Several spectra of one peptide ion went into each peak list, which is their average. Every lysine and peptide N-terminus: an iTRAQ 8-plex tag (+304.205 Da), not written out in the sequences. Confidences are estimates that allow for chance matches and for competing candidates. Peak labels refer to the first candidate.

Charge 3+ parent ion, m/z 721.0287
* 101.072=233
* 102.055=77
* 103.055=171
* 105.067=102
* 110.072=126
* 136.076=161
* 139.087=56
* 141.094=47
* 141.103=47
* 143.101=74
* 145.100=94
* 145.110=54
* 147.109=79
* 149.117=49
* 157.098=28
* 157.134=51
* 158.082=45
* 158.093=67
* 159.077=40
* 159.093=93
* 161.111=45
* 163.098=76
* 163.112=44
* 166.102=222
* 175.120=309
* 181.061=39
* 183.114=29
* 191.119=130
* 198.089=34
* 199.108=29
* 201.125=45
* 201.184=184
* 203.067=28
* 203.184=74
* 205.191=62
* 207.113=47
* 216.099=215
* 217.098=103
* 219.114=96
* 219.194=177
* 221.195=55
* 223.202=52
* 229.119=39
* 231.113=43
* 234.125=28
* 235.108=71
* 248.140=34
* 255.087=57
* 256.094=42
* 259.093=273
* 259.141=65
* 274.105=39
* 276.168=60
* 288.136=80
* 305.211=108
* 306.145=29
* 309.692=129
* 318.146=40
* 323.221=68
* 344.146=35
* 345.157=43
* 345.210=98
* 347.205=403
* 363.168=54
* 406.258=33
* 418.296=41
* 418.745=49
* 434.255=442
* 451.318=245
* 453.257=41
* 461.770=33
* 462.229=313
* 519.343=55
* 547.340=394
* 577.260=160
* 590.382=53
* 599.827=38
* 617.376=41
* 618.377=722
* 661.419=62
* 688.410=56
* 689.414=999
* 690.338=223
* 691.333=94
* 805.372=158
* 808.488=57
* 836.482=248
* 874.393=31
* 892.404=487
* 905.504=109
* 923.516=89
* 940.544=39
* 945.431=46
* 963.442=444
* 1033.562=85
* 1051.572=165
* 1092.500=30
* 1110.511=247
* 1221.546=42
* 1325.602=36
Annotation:
175.12  y1
276.17  y2
347.21  y3
462.23  y4
577.26  y5
690.34  y6
805.37  y7
892.40  y8
963.44  y9
1110.51  y10
1325.60  y12
434.26  b1
547.34  b2
618.38  b3
689.41  b4
836.48  b5
923.52  b6
1051.57  b7
158.09  y1-NH3
259.14  y2-NH3
874.39  y8-H2O
945.43  y9-H2O
1092.50  y10-H2O
1221.55  y11-NH3
905.50  b6-H2O
1033.56  b7-H2O
406.26  a1
519.34  a2
590.38  a3
661.42  a4
808.49  a5
159.08  AS internal
191.12  AF-CO internal
198.09  SQ-H2O internal
201.13  DL-CO internal
203.07  SD internal
207.11  FS-CO internal
216.10  SQ internal
217.10  FS-H2O internal
219.11  AF internal
229.12  DL internal
235.11  FS internal
256.09  ASD-H2O internal
274.11  ASD internal
288.14  AFS-H2O internal
306.15  AFS internal
344.15  DLD internal
345.16  FSQ-H2O internal
363.17  FSQ internal
101.07  imm Q
102.06  imm E
305.21  intact tag
691.33  y6+i
ID: ELAAFSQFASDLDDATR (confidence 0.99)
Modifications: only the fixed ones; Elemental formula: C87[13C]7H145N24[15N]O33; Bond coverage: 16 of 16; Source protein: ATP synthase subunit alpha (atpA, P0ABB0); Protein positions: 402-418; Taxon: Escherichia coli

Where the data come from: Sample species: Escherichia coli. Note that fragmentation was by HCD.